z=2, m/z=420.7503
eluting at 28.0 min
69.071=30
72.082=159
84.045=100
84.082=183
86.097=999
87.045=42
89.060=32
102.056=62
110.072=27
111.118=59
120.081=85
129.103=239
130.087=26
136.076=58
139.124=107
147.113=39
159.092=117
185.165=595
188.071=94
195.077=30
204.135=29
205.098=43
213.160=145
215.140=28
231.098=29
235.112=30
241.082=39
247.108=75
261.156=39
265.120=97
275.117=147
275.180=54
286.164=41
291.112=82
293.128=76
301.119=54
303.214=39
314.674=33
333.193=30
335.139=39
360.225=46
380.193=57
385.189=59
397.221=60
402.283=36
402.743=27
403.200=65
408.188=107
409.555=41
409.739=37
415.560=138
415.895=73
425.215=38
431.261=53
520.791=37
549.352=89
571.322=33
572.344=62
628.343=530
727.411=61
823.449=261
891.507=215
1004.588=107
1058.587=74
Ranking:
- IVGPNGVGK (secure, 98%)
Modified residues: none; Elemental formula: C37H65N11O11; Calculated monoisotopic mass: 839.4865 Da; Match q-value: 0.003; Taxon: Homo sapiens; Observed mass: 839.486 Da
What each peak is: 147.113 y1 +K | 204.135 y2 +G | 360.225 y4 +GV | 571.322 y6 +PN | 286.164 y6^2 | 628.343 y7 +G | 314.674 y7^2 | 727.411 y8 +V | 213.160 b2 +IV | 129.103 y1-H2O | 130.087 y1-NH3 | 185.165 a2 | 425.215 int PNGVG | 72.082 imm V | 84.082 imm K-NH3 | 86.097 imm L/I

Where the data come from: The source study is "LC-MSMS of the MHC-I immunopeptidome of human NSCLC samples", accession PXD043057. The sample is from Homo sapiens. Experimental condition: material: lung tumor tissue; clinical group: non-small cell lung carcinoma; extract: MHC class I immunoprecipitation (W6/32), eluted peptides. The peptides were not produced by a protease digestion step. For these measurements the instrument was orbitrap.